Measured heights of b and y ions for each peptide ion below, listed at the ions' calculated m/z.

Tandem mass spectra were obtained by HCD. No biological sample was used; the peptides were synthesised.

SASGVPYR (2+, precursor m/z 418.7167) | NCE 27
159.076	39	b2
175.119	7	y1
246.108	5	b3
267.655	1	y4^2
303.130	4	b4
338.182	2	y2
375.201	1	y7^2
402.198	2	b5
435.235	88	y3
534.303	8	y4
591.325	28	y5
678.357	100	y6
749.394	2	y7

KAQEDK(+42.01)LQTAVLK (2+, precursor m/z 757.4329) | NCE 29
147.113	64	y1
200.139	14	b2
260.197	100	y2
328.198	12	b3
359.265	22	y3
531.350	13	y5
542.785	53	b9^2
572.267	22	b5
578.304	15	b10^2
627.838	14	b11^2
657.867	22	y11^2
659.409	18	y6
772.493	19	y7
855.457	20	b7
942.598	40	y8
983.516	16	b8
1057.625	51	y9
1155.600	43	b10
1186.668	39	y10
1254.669	73	b11
1314.726	20	y11
1367.753	21	b12
1385.763	47	y12

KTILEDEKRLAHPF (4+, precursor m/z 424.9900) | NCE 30
166.086	2	y1
230.150	3	b2
263.139	100	y2
333.191	7	y8^3
343.234	14	b3
371.533	4	y9^3
400.198	2	y3
434.761	6	y7^2
452.242	2	y11^3
456.318	8	b4
478.940	6	b12^3
489.937	1	y12^3
499.283	7	y8^2
523.619	2	y13^3
556.796	22	y9^2
584.319	1	y5
585.361	1	b5
621.317	26	y10^2
677.859	32	y11^2
700.388	4	b6
717.907	1	b12^2
734.401	1	y12^2

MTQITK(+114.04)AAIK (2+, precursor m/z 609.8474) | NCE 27
147.113	28	y1
233.095	24	b2
260.197	12	y2
331.234	9	y3
361.154	34	b3
402.271	17	y4
474.238	10	b4
493.803	20	y8^2
544.327	30	y9^2
575.286	6	b5
644.409	23	y5
745.457	100	y6
858.541	84	y7
986.599	46	y8
1072.582	11	b9
1087.647	15	y9

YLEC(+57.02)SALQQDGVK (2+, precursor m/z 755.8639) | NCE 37
147.113	36	y1
246.181	7	y2
277.155	100	b2
303.203	68	y3
406.197	19	b3
418.230	48	y4
546.288	46	y5
566.228	2	b4
674.347	43	y6
724.297	1	b6
787.431	43	y7
858.468	31	y8
945.500	40	y9
1105.531	27	y10
1234.573	22	y11
1347.657	2	y12